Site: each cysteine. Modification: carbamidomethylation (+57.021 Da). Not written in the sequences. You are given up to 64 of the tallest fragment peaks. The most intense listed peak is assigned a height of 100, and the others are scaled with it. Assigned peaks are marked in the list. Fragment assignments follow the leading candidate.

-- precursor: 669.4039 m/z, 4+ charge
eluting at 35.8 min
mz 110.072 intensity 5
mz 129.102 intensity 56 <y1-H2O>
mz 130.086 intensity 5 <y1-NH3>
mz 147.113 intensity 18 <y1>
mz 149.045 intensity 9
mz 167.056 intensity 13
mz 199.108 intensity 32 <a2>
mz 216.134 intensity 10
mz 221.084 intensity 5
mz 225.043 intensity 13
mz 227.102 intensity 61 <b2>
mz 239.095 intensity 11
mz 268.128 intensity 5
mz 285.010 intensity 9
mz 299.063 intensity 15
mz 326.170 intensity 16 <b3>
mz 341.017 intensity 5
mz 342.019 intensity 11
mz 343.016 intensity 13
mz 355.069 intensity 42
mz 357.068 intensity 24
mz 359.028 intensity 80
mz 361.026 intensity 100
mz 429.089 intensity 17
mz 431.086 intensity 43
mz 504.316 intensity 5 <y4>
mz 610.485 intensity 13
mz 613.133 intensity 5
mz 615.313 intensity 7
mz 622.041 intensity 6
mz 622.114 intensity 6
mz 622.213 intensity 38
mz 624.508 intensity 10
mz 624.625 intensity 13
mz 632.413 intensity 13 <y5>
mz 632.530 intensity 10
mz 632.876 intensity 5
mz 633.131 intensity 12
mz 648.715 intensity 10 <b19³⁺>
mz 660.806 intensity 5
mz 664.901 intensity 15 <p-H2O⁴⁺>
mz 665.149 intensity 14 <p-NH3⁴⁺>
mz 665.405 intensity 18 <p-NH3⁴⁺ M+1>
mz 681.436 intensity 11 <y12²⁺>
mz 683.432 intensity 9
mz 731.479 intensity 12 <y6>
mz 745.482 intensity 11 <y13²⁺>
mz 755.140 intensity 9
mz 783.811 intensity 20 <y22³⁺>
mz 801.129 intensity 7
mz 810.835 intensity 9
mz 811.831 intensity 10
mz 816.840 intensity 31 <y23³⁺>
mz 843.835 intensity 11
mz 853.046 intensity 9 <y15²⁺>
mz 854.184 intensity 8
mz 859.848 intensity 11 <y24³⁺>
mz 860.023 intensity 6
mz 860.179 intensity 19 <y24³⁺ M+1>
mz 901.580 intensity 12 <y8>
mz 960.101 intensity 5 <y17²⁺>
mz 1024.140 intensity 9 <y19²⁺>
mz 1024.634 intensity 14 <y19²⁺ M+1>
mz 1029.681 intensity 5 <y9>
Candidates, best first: {"PEVSSKGATISKKGFKKAVVKTQKK": "99%"}
Theoretical neutral mass: 2673.5905 Da | Precursor error: -1.5 ppm | Bonds covered: 14 of 24 | Observed mass: 2673.586 Da

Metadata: Sample from Homo sapiens. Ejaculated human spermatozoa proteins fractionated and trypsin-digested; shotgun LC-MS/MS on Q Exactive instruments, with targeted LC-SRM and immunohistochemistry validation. Experimental condition: material: ejaculated spermatozoa. The protein sample was treated with trypsin for digestion. Peptide fragmentation: HCD.